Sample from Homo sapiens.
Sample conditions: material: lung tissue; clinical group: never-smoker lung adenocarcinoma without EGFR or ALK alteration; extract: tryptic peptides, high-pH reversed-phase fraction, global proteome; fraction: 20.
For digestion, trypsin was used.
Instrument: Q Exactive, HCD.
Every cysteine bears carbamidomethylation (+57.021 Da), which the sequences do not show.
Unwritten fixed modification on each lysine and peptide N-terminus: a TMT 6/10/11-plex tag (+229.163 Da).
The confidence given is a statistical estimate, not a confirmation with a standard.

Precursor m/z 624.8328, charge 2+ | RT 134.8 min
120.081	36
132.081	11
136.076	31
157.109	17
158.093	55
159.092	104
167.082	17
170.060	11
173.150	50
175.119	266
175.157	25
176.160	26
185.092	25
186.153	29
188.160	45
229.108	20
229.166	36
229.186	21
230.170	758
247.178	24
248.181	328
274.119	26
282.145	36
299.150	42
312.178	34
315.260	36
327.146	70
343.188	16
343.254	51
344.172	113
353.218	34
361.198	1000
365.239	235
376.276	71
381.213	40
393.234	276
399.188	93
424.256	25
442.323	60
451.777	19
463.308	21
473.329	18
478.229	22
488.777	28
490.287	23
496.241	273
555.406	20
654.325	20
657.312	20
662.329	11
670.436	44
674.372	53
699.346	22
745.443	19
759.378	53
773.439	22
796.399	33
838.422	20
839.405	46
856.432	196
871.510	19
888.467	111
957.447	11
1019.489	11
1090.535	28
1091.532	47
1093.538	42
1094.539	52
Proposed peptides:
* YPPSVDWR	99%
PTMs: only the fixed ones
Monoisotopic mass: 1247.6502 Da
Mass error: +0.7 ppm
Bonds covered: 7 of 7
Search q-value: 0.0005
Organism: Homo sapiens
Measured neutral mass: 1247.651 Da
Termini: one end was not made by the enzyme
Order taken from the database: none
Marked peaks:
| m/z | ion |
|---|---|
| 175.119 | y(1) +R |
| 361.198 | y(2) +W |
| 662.329 | y(5) +SVD |
| 759.378 | y(6) +P |
| 856.432 | y(7) +P |
| 393.234 | b(1) +Y |
| 490.287 | b(2) +P |
| 674.372 | b(4) +PS |
| 773.439 | b(5) +V |
| 888.467 | b(6) +D |
| 157.109 | y(1)-18 |
| 158.093 | y(1)-17 |
| 343.188 | y(2)-18 |
| 344.172 | y(2)-17 |
| 838.422 | y(7)-18 |
| 839.405 | y(7)-17 |
| 365.239 | a(1) |
| 745.443 | a(5) |
| 167.082 | int PS-18 |
| 185.092 | int PS |
| 282.145 | int PPS |
| 381.213 | int PPSV |
| 399.188 | int PSVD |
| 496.241 | int PPSVD |
| 136.076 | Y immonium |
| 159.092 | W immonium |
| 230.170 | tag ion |